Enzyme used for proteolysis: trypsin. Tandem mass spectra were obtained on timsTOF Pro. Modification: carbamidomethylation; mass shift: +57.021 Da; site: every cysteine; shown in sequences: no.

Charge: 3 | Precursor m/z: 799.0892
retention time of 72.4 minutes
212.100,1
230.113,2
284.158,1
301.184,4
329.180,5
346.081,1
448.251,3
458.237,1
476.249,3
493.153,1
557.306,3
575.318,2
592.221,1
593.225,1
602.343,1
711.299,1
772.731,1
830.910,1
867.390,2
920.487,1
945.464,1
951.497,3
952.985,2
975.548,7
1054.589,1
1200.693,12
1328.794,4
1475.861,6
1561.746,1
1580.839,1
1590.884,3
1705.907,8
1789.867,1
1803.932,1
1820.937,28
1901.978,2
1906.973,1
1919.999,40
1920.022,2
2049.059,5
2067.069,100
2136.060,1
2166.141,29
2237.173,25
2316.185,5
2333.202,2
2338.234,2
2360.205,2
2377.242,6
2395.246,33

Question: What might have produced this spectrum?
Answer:
#1 GTAVFVDDDFKPKPEFLQTLK, 0.99

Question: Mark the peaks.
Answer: 975.548 (y8) | 1200.693 (y10) | 1328.794 (y11) | 1475.861 (y12) | 1590.884 (y13) | 1705.907 (y14) | 1820.937 (y15) | 1920.022 (y16) | 2067.069 (y17) | 2166.141 (y18) | 2237.173 (y19) | 2338.234 (y20) | 230.113 (b3) | 329.180 (b4) | 476.249 (b5) | 575.318 (b6) | 1906.973 (b17) | 2136.060 (b19) | 1803.932 (y15-NH3) | 1901.978 (y16-H2O) | 951.497 (y16-H2O++) | 2049.059 (y17-H2O) | 212.100 (b3-H2O) | 458.237 (b5-H2O) | 557.306 (b6-H2O) | 945.464 (b17-NH3++) | 301.184 (a4) | 448.251 (a5) | 2395.246 (parent) | 493.153 (int(DDDF))

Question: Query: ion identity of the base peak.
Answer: What appears at m/z 2067.069 is y17, namely the last 17 residues (FVDDDFKPKPEFLQTLK), charge 1+.

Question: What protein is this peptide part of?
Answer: Thyroxine-binding globulin (A0A8D0AXM7, Sander lucioperca), residues 131 to 151 (other genes whose proteins hold it: 2).